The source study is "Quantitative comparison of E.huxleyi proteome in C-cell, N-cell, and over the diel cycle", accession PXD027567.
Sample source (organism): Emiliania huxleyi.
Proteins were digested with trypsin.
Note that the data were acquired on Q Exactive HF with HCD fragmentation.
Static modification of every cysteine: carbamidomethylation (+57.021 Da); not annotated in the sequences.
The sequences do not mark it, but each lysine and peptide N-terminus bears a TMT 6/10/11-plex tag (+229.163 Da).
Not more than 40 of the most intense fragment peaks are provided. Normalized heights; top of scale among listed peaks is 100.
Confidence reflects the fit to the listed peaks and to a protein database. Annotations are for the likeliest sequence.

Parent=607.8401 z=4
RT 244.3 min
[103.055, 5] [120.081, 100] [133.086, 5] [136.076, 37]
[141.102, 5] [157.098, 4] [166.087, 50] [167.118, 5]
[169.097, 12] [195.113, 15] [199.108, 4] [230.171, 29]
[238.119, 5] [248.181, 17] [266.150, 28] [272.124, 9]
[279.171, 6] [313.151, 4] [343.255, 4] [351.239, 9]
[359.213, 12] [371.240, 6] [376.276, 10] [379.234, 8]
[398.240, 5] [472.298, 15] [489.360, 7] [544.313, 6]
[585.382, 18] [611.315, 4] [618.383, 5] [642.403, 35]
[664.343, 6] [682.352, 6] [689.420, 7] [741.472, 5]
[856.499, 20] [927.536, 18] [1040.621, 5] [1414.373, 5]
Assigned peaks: y1 (166.087), y2 (279.171), y5 (544.313), b1 (359.213), b2 (472.298), b3 (585.382), b4 (642.403), b5 (741.472), b6 (856.499), b7 (927.536), b8 (1040.621), int(AP-CO) (141.102), int(GV) (157.098), int(PP-CO) (167.118), int(AP) (169.097), int(PP) (195.113), int(PT) (199.108), int(APP) (266.150), int(GVD) (272.124), int(PTGG) (313.151), int(PPAI) (379.234), immonium F (120.081), immonium Y (136.076), intact tag (230.171)
Matches:
1. EILGVDALYPTGGLGGAAPPAIF [50%]
2. ELLGVDALYPTGGLGGAAPPAIF [50%]